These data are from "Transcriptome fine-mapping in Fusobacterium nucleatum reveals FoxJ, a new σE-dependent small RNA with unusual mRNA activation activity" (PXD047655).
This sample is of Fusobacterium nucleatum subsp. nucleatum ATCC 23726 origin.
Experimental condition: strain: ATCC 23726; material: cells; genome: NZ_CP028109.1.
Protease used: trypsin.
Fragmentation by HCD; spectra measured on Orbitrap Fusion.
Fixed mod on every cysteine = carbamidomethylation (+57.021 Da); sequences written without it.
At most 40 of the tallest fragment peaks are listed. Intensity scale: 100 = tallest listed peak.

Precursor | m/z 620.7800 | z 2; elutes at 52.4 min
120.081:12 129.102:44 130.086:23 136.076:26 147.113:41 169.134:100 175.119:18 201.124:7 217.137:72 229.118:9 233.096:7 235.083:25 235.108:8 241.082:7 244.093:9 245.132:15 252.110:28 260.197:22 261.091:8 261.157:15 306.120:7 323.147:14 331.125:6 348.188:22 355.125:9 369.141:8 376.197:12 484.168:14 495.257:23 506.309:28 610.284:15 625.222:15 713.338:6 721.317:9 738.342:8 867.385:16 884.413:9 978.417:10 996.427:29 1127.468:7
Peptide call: LMEEQDFSNK (prob. 0.99)
Modifications: none
Formula: C52H81N13O20S
Bonds covered: 9 of 9
Protein: Ribosomal protein L11 methyltransferase (prmA, Q8R6G7)
Protein positions: 166-175
Species: Fusobacterium nucleatum
Precursor neutral mass: 1239.545 Da
Peaks accounted for:
- 120.081: imm. F
- 129.102: y1-H2O
- 130.086: y1-NH3
- 147.113: y1
- 217.137: a2
- 233.096: internal-ME-CO
- 235.108: internal-FS
- 244.093: internal-QD
- 245.132: b2
- 261.091: internal-ME
- 261.157: y2
- 348.188: y3
- 495.257: y4
- 610.284: y5
- 721.317: y6-NH3
- 738.342: y6
- 867.385: y7
- 978.417: y8-H2O
- 996.427: y8
- 1127.468: y9